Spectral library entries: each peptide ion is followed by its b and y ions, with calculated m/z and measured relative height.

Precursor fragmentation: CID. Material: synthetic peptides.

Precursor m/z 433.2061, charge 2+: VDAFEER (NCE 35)
175.119 = 600 = y1
215.103 = 5000 = b2
286.140 = 1999 = b3
304.162 = 2400 = y2
326.158 = 300 = y5²⁺
562.251 = 500 = b5
580.273 = 3501 = y4
651.310 = 9999 = y5
691.293 = 100 = b6
766.337 = 1899 = y6

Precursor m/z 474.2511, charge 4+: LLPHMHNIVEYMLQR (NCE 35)
175.119 = 200 = y1
208.634 = 500 = y3²⁺
227.175 = 300 = b2
274.155 = 500 = y4²⁺
303.178 = 1999 = y2
355.686 = 500 = y5²⁺
395.546 = 500 = b10³⁺
416.262 = 4899 = y3
422.218 = 200 = b7²⁺
449.901 = 200 = b11³⁺
478.760 = 100 = b8²⁺
493.581 = 500 = b12³⁺
528.295 = 300 = b9²⁺
531.276 = 700 = b13³⁺
547.302 = 900 = y4
556.610 = 2400 = y13³⁺
592.816 = 3300 = b10²⁺
674.348 = 9999 = b11²⁺
710.365 = 300 = y5
739.868 = 2900 = b12²⁺

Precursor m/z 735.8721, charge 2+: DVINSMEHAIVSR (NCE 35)
215.103 = 400 = b2
262.151 = 1000 = y2
328.187 = 500 = b3
341.703 = 200 = y6²⁺
361.219 = 2700 = y3
442.230 = 400 = b4
471.745 = 400 = y8²⁺
474.303 = 3200 = y4
515.261 = 1200 = y9²⁺
529.262 = 900 = b5
545.341 = 3401 = y5
555.766 = 400 = b10²⁺
572.282 = 4399 = y10²⁺
605.300 = 200 = b11²⁺
628.824 = 9999 = y11²⁺
660.302 = 1100 = b6
678.359 = 3501 = y12²⁺
682.399 = 5698 = y6
789.345 = 500 = b7
811.442 = 5200 = y7
926.404 = 1600 = b8
942.483 = 4099 = y8
997.441 = 2400 = b9
1029.515 = 4499 = y9
1110.525 = 3300 = b10
1143.557 = 4699 = y10
1209.593 = 2099 = b11
1256.642 = 900 = y11
1296.625 = 300 = b12

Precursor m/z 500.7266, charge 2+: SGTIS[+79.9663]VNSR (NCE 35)
175.119 = 200 = y1
246.108 = 1300 = b3
359.193 = 1800 = b4
378.176 = 600 = y6²⁺
428.700 = 1400 = y7²⁺
457.211 = 700 = y8²⁺
475.262 = 100 = y4
625.259 = 100 = b6
642.261 = 9999 = y5
755.345 = 1500 = y6
826.334 = 100 = b8
856.392 = 100 = y7

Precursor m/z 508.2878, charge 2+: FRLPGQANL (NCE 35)
246.145 = 1600 = y2
304.177 = 1600 = b2
317.182 = 1000 = y3
350.200 = 600 = b6²⁺
385.719 = 1200 = b7²⁺
417.261 = 5000 = b3
434.754 = 3200 = y8²⁺
442.741 = 9999 = b8²⁺
445.241 = 200 = y4
514.314 = 100 = b4
571.335 = 300 = b5
599.315 = 4699 = y6
699.394 = 3100 = b6
712.399 = 1899 = y7
770.431 = 4299 = b7
868.500 = 100 = y8
884.474 = 1000 = b8

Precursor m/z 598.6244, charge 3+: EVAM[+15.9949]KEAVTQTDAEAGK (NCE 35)
275.171 = 1177 = y3
410.196 = 1765 = y8²⁺
437.721 = 588 = b8²⁺
460.720 = 5883 = y9²⁺
475.251 = 1177 = y5
488.244 = 2353 = b9²⁺
510.254 = 1177 = y10²⁺
545.772 = 588 = y11²⁺
552.274 = 2942 = b10²⁺
575.286 = 588 = b5
590.278 = 5292 = y6
660.311 = 588 = b12²⁺
674.341 = 1765 = y13²⁺
691.326 = 9999 = y7
747.859 = 588 = y14²⁺
760.351 = 1177 = b14²⁺
775.365 = 1177 = b7
783.377 = 7060 = y15²⁺
795.869 = 1177 = b15²⁺
819.384 = 4707 = y8
874.434 = 2353 = b8
920.432 = 4118 = y9

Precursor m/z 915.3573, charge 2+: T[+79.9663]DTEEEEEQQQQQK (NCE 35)
275.171 = 700 = y2
398.096 = 400 = b3
403.230 = 2600 = y3
523.249 = 200 = y8²⁺
527.138 = 1300 = b4
531.289 = 3798 = y4
652.292 = 400 = y10²⁺
656.181 = 2300 = b5
659.347 = 6801 = y5
716.813 = 800 = y11²⁺
767.337 = 800 = y12²⁺
785.224 = 2300 = b6
787.406 = 7997 = y6
824.850 = 300 = y13²⁺
1043.309 = 2600 = b8
1045.491 = 9999 = y8
1171.367 = 2900 = b9
1174.533 = 7900 = y9
1299.426 = 2700 = b10
1303.576 = 5297 = y10
1427.485 = 2400 = b11
1432.619 = 1100 = y11
1555.543 = 1800 = b12
1683.602 = 1800 = b13

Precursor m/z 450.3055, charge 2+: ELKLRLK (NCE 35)
147.113 = 1000 = y1
243.134 = 1000 = b2
260.197 = 700 = y2
265.195 = 200 = y4²⁺
320.711 = 800 = b5²⁺
329.242 = 2500 = y5²⁺
371.229 = 1700 = b3
377.253 = 4599 = b6²⁺
385.784 = 9999 = y6²⁺
416.298 = 1600 = y3
484.313 = 800 = b4
529.382 = 2600 = y4
640.414 = 700 = b5
657.477 = 2300 = y5
753.498 = 3401 = b6
770.561 = 1500 = y6

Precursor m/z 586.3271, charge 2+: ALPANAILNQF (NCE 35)
166.086 = 211 = y1
185.128 = 316 = b2
282.181 = 211 = b3
294.145 = 947 = y2
353.218 = 737 = b4
408.188 = 4841 = y3
467.261 = 1894 = b5
521.272 = 9999 = y4
538.298 = 7260 = b6
634.356 = 8525 = y5
651.382 = 9262 = b7
705.393 = 1578 = y6
764.466 = 5473 = b8
819.436 = 1473 = y7
878.509 = 1158 = b9
987.526 = 1053 = y9
1006.568 = 2420 = b10